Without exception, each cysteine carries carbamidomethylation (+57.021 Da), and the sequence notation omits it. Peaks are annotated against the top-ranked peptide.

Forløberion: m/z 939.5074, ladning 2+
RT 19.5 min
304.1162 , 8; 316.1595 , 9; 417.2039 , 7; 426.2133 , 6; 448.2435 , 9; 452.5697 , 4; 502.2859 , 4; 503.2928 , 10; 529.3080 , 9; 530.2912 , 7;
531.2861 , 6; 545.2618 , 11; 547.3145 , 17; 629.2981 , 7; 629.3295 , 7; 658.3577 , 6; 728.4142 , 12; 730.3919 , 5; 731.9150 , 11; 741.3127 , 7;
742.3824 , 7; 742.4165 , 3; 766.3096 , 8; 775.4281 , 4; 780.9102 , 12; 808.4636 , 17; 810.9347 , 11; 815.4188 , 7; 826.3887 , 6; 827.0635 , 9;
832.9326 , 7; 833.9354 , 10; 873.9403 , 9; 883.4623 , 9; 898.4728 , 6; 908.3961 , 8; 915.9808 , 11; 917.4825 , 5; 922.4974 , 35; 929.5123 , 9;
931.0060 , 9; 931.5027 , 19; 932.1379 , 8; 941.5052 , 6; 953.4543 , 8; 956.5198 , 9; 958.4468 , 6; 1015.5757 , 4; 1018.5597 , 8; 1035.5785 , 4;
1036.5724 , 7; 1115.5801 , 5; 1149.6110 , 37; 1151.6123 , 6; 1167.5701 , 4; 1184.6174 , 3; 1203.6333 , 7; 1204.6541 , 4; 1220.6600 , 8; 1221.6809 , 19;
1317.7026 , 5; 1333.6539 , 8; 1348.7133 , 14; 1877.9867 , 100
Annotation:
y4: 448.2435
y5: 547.3145
y8: 922.4974
y9: 1035.5785
y10: 1149.6110
y11: 1220.6600
y12: 1348.7133
b4: 417.2039
b5: 530.2912
b6: 658.3577
b9: 956.5198
b11: 1184.6174
y5-H2O: 529.3080
y9-NH3: 1018.5597
y11-NH3: 1203.6333
y16-H2O^2: 873.9403
b8-NH3: 826.3887
b11-NH3: 1167.5701
precursor-NH3^2: 931.0060
int. TSD: 304.1162
precursor-NH3^2 isotope: 931.5027
Interpretation: LTSDIQANLDLFVAETK
Chance of being right: 0.70
Next best: LTSDIQANLDIFVAETK, probability 0.25

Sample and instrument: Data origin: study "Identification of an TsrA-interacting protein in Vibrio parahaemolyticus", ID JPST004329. Sample conditions: organism: Vibrio parahaemolyticus; strain: RIMD2210633. Protein cleavage by trypsin.